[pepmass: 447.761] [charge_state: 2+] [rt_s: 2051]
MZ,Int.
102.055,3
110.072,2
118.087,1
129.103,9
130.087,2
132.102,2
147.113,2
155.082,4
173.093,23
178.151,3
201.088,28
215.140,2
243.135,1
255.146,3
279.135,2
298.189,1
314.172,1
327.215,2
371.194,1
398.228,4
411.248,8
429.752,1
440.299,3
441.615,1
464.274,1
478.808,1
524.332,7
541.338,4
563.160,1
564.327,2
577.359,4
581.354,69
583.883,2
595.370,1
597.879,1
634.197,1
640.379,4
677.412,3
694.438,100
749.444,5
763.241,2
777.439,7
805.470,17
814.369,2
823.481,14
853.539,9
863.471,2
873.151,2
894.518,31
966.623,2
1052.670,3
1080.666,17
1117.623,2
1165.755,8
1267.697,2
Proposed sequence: AELGIRHV
Confidence: 0.99
Elemental formula: C39H67N13O11 | Monoisotopic mass: 893.5083 Da | Intensity explained: 77% | Bonds covered: 7 of 7 | Order not shown by the fragments: none
Annotated peaks: 102.055 Imm-E, 110.072 Imm-H, 118.087 y1, 173.093 a2, 201.088 b2, 215.140 int. EL-CO, 243.135 int. EL, 255.146 y2, 314.172 b3, 327.215 int. GIR, 371.194 b4, 411.248 y3, 440.299 int. LGIR, 464.274 int. GIRH, 524.332 y4, 564.327 y5-NH3, 581.354 y5, 640.379 b6, 677.412 y6-NH3, 694.438 y6, 749.444 a7, 777.439 b7, 805.470 y7-H2O, 823.481 y7, 894.518 precursor

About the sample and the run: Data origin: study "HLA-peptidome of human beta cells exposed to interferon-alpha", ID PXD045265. Sample source (organism): Homo sapiens. Sample conditions: strain: ECN90 beta-cell line; material: pancreatic beta cells; treatment: interferon-alpha; fraction: even HPLC fractions pool. No protease was used to prepare these peptides. The peptides were measured on Q Exactive HF.